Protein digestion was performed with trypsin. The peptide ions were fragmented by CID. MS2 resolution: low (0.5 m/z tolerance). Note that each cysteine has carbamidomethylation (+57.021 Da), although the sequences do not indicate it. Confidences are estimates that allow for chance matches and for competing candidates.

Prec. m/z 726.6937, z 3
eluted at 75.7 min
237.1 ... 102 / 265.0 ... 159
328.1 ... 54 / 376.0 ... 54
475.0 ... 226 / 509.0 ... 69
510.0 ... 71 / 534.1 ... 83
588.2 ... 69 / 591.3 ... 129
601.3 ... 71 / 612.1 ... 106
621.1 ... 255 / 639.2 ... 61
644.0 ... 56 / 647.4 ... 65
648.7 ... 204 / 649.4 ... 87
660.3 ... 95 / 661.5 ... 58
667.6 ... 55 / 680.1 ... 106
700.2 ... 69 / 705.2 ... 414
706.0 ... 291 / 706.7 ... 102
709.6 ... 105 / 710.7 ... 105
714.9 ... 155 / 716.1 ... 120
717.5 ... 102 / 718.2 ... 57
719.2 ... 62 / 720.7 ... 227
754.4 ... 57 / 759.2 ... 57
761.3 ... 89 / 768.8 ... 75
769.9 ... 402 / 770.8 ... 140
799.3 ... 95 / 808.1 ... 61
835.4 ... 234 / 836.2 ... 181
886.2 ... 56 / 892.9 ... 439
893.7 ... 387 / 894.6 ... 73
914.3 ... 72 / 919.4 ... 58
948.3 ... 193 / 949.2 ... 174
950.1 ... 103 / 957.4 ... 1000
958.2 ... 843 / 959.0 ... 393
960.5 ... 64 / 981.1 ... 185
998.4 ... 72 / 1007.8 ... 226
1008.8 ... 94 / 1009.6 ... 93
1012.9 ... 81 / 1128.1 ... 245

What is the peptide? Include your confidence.
#1 YTEDMELDDAVHTAILTLK (prob. 99%)

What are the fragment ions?
534.1 -> y10^2+, 591.3 -> y11^2+, 648.7 -> y12^2+, 705.2 -> y13^2+, 769.9 -> y14^2+, 835.4 -> y15^2+, 892.9 -> y16^2+, 957.4 -> y17^2+, 265.0 -> b2, 237.1 -> a2, 1007.8 -> y18^2+ or b18-H2O^2+, 720.7 -> p-H2O^3+

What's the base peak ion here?
Ion: y17^2+. m/z: 957.4. Corresponds to the last 17 residues (EDMELDDAVHTAILTLK), charge 2+.

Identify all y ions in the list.
y10, y11, y12, y13, y14, y15, y16 and y17.